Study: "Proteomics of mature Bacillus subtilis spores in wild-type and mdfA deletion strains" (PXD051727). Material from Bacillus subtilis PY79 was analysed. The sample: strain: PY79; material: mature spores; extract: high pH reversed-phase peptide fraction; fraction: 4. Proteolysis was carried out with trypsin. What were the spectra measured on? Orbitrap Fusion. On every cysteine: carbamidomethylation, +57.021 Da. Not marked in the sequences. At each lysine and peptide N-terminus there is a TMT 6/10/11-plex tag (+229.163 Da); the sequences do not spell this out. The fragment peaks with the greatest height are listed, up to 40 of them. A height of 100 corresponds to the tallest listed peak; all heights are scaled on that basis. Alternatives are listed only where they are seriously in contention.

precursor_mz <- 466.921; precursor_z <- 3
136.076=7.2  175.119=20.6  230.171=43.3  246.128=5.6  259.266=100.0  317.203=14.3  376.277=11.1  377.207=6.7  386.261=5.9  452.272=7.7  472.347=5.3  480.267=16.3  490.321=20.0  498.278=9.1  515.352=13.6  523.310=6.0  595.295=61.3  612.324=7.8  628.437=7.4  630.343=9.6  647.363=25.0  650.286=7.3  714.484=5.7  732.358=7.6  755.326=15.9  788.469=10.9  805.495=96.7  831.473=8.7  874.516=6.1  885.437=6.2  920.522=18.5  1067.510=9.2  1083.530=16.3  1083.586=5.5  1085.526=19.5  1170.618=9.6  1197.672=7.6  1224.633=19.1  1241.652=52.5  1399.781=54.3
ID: M(ox)M(ox)GSAGLNK
Conf.: 90%
Mods: oxidation on M1 and oxidation on M2; Molecular formula: C52[13C]8H105N13[15N]2O18S2; Calculated monoisotopic mass: 1397.7413 Da; Explained intensity: 12%; Bond coverage: 3 of 8; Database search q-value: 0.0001; Protein: Uncharacterized protein YwdI (ywdI, P39617); Observed mass: 1397.741 Da; Order not fixed by the main ion series: M2-L7
Peaks accounted for:
- 230.171: whole tag
- 376.277: y1
- 377.207: b1
- 490.321: y2
- 650.286: b4-H2O
- 732.358: b6-CH4SO